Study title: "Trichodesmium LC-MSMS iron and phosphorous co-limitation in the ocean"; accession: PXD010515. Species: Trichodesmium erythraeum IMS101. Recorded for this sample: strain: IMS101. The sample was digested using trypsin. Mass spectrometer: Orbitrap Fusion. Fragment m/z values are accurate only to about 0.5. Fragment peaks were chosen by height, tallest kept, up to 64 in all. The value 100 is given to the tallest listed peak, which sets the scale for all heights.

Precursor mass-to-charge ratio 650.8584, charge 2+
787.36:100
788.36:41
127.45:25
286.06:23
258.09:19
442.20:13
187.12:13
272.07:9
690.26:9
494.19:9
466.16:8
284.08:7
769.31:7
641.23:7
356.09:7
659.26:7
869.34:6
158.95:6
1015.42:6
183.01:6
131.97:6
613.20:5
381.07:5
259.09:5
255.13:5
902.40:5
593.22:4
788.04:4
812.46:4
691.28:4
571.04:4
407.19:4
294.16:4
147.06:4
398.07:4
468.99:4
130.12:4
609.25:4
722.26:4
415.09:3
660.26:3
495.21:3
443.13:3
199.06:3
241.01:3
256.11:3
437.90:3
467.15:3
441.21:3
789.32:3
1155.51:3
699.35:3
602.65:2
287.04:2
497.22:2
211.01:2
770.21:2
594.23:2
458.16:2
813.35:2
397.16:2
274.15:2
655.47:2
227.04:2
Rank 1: VWLDPPWLFK
Certainty: 99%
Molecular formula: C68H93N13O13; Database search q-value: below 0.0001; From protein: Uncharacterized protein (Tery_3388, Q10Z35); Residues: 152-161; Taxon: Trichodesmium erythraeum; Neutral mass: 1299.702 Da
Peak assignments: 787.36 = y6, 286.06 = b2, 258.09 = a2, 690.26 = y5, 158.95 = imm W, 1015.42 = y8, 381.07 = b3-18, 902.40 = y7, 691.28 = y5 isotope, 407.19 = y3, 294.16 = y2, 147.06 = y1